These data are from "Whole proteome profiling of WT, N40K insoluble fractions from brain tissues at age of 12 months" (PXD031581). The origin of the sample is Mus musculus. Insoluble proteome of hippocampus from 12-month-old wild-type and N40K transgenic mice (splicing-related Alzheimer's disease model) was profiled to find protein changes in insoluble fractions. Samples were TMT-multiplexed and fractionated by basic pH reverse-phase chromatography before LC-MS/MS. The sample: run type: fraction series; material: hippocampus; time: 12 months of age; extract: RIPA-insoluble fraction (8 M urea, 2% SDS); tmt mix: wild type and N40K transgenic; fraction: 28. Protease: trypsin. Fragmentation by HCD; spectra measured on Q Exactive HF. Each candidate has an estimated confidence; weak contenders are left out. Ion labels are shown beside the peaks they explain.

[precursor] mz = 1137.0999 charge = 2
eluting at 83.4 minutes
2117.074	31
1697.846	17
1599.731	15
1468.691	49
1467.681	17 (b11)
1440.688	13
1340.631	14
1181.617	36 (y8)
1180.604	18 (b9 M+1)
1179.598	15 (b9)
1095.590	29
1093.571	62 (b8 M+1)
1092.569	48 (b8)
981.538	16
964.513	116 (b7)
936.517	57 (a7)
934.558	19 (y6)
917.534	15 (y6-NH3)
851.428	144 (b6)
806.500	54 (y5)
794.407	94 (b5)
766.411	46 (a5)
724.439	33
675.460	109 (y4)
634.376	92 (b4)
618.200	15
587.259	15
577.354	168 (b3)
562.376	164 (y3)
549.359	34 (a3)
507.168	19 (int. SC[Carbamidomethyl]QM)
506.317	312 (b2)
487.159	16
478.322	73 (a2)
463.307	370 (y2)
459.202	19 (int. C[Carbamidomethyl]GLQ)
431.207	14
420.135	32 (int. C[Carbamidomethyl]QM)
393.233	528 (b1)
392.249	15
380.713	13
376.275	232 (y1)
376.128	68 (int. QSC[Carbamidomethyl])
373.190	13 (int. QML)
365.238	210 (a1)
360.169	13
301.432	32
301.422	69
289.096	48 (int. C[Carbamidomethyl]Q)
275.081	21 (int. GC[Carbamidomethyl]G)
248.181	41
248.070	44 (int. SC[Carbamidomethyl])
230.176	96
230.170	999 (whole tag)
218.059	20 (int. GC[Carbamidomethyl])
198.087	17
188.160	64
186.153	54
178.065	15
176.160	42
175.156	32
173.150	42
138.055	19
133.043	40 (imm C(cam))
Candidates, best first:
1) [TMT6plex]-YLAGC[Carbamidomethyl]GLQSC[Carbamidomethyl]QMLVSK[TMT6plex] | near certain, 99%
Modified residues: a TMT 6/10/11-plex tag on the N-terminus, carbamidomethylation on C5, carbamidomethylation on C10 and a TMT 6/10/11-plex tag on K16 | Formula: C92[13C]8H167N23[15N]2O28S3 | Theoretical neutral mass: 2272.1784 Da | Intensity explained: 84% | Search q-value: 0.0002 | Observed mass: 2272.185 Da | Order taken from the database: none